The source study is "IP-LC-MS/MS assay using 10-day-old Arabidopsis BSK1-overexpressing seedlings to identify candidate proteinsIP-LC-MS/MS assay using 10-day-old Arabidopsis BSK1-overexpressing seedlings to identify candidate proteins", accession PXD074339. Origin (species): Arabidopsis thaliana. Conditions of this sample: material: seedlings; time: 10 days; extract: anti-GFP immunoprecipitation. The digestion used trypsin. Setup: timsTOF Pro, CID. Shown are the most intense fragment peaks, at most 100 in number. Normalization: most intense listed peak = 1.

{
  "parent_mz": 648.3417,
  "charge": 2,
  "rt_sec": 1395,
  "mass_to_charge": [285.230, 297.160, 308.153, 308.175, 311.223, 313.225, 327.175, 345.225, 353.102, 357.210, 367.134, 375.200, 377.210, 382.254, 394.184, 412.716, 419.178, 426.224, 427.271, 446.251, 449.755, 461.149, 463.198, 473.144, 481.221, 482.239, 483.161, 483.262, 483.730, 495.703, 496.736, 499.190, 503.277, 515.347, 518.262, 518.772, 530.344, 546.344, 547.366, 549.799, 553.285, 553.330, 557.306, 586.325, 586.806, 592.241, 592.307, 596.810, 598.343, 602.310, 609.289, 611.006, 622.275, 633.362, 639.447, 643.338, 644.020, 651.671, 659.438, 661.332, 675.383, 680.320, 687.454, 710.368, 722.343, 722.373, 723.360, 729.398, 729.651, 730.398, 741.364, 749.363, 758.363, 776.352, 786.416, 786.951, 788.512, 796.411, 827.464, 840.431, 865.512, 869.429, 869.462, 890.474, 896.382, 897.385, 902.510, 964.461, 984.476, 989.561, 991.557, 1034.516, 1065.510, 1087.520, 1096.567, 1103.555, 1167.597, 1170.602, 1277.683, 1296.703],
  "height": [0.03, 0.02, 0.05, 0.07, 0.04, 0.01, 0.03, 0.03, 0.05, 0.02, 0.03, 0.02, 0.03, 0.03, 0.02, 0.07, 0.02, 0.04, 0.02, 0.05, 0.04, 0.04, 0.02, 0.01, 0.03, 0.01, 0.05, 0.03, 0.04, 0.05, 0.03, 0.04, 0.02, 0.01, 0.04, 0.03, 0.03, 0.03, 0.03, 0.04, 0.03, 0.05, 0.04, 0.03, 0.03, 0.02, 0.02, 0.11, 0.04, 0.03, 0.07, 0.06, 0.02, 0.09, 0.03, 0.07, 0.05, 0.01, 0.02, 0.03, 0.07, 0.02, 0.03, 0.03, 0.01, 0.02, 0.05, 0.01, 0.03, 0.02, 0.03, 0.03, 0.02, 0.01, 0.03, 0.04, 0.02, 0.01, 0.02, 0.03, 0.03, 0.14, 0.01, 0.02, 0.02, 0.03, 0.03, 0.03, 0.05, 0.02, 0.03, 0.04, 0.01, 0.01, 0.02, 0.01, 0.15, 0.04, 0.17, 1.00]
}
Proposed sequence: KAINFIQSSC(+57.02)K, probability 65% or KALNFIQSSC(+57.02)K, probability 20%
The I/L forms fit the peaks equally well.
Fragment annotation for the first candidate:
- 394.18: y3+ +SC(+57.02)K
- 481.22: y4+ +S
- 722.34: y6+ +IQ
- 869.43: y7+ +F
- 1096.57: y9+ +IN
- 1167.60: y10+ +A
- 313.23: b3+ +KAI
- 427.27: b4+ +N
- 902.51: b8+
- 989.56: b9+ +S
- 463.20: y4-H2O+
- 592.24: y5-NH3+
- 483.73: y8-NH3++
- 557.31: b5-NH3+
- 285.23: a3+